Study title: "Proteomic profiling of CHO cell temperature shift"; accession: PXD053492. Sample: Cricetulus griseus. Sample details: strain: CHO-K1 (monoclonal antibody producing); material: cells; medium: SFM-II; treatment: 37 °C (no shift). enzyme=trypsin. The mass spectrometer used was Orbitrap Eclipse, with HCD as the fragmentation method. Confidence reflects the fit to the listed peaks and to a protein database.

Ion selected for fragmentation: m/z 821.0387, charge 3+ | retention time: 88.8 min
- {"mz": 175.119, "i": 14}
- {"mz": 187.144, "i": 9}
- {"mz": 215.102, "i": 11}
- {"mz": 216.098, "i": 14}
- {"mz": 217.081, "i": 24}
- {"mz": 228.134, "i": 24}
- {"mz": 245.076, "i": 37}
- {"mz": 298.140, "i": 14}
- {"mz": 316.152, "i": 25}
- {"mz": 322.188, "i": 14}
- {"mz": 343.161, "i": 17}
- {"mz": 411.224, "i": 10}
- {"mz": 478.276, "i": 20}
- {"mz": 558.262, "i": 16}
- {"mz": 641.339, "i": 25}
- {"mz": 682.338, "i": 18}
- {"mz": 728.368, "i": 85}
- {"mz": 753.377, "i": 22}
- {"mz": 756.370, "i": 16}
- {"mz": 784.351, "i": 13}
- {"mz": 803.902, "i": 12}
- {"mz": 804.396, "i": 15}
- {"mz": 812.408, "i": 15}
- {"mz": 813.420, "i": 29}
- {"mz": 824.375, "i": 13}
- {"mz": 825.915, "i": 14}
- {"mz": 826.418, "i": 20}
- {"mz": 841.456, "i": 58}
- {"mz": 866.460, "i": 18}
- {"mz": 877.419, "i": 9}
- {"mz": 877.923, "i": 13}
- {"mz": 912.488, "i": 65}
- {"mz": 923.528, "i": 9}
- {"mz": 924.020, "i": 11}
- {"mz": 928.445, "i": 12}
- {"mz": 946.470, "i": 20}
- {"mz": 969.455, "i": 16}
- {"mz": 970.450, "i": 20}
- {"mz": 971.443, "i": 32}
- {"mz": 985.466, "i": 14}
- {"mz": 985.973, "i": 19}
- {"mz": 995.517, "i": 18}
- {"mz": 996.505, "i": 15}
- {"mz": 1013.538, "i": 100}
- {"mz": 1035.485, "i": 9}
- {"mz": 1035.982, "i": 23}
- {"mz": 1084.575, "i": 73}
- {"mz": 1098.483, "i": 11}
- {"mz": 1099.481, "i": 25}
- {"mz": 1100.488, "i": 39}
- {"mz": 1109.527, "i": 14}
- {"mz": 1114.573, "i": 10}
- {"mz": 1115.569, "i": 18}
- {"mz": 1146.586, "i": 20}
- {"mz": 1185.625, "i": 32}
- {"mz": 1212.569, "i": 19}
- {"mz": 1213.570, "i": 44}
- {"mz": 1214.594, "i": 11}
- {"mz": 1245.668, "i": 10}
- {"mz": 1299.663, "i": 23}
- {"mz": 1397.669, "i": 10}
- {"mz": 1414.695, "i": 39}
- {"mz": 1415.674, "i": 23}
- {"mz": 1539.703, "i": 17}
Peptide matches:
1. DEFTNTCPSDKEVEIAYSDVAK (highly likely)
Modifications: none
Calculated monoisotopic mass: 2460.1003 Da
Bonds covered: 7 of 21
Order taken from the database: D1-E2, T4-T6, P8-E14, Y17-K22
Explained peaks: a(2) at 217.081, b(2) at 245.076, y(6) at 682.338, y(7) at 753.377, y(15)²⁺ at 825.915, y(15)²⁺ 13C at 826.418, y(8) at 866.460, y(16)²⁺ at 877.419, y(16)²⁺ 13C at 877.923, y(19)²⁺ at 1035.485